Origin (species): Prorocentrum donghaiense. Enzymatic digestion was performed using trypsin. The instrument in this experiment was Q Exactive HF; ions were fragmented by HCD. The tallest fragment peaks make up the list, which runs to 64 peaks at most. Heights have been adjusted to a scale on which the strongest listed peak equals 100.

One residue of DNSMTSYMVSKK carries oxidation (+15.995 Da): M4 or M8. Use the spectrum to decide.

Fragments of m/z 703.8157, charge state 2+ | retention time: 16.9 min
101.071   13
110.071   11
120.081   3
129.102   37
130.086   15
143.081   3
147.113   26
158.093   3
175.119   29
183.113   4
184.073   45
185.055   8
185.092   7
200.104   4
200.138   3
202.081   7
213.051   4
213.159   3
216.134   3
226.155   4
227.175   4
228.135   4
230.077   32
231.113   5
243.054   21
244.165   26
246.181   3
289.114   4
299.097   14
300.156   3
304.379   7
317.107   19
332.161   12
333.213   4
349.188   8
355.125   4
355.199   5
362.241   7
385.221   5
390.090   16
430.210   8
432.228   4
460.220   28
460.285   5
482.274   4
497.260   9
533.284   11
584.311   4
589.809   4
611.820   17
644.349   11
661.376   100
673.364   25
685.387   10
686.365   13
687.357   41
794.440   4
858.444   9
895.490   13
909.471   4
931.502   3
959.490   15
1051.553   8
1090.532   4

With the modification on M8 there is a fit to y7 at 858.444 and y8 at 959.490; with it on M4 there is not. The peptide is DNSMTSYM(ox)VSKK; the site is M8.

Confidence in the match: 99%
Annotated peaks:
  129.102 y1-H2O
  130.086 y1-NH3
  147.113 y1
  202.081 a2
  213.051 b2-NH3
  230.077 b2
  289.114 a3
  299.097 b3-H2O
  317.107 b3
  362.241 y3
  794.440 y7-CH4SO
  858.444 y7
  895.490 y8-CH4SO
  959.490 y8
  1090.532 y9